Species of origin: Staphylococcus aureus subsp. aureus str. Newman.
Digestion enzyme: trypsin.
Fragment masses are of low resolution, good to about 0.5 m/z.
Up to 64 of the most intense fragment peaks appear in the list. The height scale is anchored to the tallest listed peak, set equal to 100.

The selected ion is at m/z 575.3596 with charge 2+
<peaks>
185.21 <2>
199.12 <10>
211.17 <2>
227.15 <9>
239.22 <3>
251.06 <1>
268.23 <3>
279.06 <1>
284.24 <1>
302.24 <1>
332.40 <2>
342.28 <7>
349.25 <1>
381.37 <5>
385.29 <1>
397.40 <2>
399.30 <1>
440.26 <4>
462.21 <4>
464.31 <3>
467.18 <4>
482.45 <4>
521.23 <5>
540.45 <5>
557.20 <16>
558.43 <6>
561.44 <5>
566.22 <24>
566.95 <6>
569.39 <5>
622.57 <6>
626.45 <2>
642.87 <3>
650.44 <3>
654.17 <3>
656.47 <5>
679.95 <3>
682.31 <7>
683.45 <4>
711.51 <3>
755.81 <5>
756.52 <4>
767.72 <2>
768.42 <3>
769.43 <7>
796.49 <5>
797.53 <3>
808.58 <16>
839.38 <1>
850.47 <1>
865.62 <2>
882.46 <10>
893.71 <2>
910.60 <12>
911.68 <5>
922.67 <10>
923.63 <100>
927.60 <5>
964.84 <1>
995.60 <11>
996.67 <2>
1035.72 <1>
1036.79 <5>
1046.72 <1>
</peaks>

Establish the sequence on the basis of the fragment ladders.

Precursor neutral mass is 1148.705 Da (m/z 575.3596, charge state 2+).

y fragments, read from the C-terminus, starting with one water and one proton (19.018):
y(n) 268.23: +249.21 = a gap of unknown composition
y(n) 381.37: +113.14 = L/I
y(n) 622.57: +241.20 = possibly K/Q + L/I (order not shown)
y(n) 808.58: +186.01 = W
y(n) 923.63: +115.05 = D
y(n) 1036.79: +113.16 = L/I
Delta mass, final y ion to intact peptide (MH+): 112.92 = L/I

Beginning at a proton (1.007), read the b ions from the N-terminus:
b2 227.15: +226.14 = possibly E + P, or L/I + L/I (order not shown)
b3 342.28: +115.13 = D
b5 656.47: +314.19 = possibly K/Q + W (order not shown)
b6 769.43: +112.96 = L/I
b7 882.46: +113.03 = L/I
b8 995.60: +113.14 = L/I
Step from the final b ion to the whole peptide (MH+ - H2O): 136.10 = a gap of unknown composition

From b 656.47, y 622.57 and the neutral mass: 128.32 = K/Q

These steps get as far as LLDW(K/Q)LLL[136.10 Da], leaving the gaps open. L = Leu or Ile.

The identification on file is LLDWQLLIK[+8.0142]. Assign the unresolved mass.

136.10 Da is K[+8.0142], whose residues add up to 136.109.
Calculated mass 1148.705 Da; observed 1148.705 Da.

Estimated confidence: confident
Assigned peaks:
923.63 y7
566.22 precursor-H2O^2+
808.58 y6
995.60 b8
882.46 b7
199.12 a2
227.15 b2
769.43 b6
342.28 b3
622.57 y5
656.47 b5
1036.79 y8
381.37 y3
268.23 y2
996.67 b8 isotope